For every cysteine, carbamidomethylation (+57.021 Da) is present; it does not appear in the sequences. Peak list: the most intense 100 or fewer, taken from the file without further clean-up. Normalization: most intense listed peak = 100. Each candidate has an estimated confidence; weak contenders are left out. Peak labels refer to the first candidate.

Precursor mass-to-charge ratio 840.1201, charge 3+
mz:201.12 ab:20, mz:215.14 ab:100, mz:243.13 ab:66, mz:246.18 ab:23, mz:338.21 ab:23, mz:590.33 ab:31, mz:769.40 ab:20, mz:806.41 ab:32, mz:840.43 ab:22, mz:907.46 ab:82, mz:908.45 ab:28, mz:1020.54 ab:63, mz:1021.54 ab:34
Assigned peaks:
- 201.12: internal LS
- 215.14: a2
- 243.13: b2
- 246.18: y2
- 338.21: b3-H2O
- 590.33: y5
- 769.40: b8
- 806.41: y7
- 907.46: y8
- 1020.54: y9
- 1021.54: y9+i
Assignment: ELLADAGVSDLSITLLTTDTGWVK, 0.90
Modifications: none; Calculated mass: 2517.3214 Da; Precursor mass error: +6.8 ppm; Share of listed intensity explained: 91%; Backbone bonds with an ion: 7 of 23; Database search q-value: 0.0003; Order not shown by the fragments: E1-L2, L3-V8, S9-L15, T18-D19, T20-W22, V23-K24

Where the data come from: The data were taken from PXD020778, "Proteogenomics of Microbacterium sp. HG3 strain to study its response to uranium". The sample was sourced from Microbacterium sp. Proteins were separated by SDS-PAGE, gel bands were excised and digested with trypsin, and peptides were analysed by nanoLC-MS/MS with a 180-min gradient on a Q Exactive HF. Recorded for this sample: strain: HG3. Peptides were produced with trypsin as the protease. Instrument: Q Exactive HF.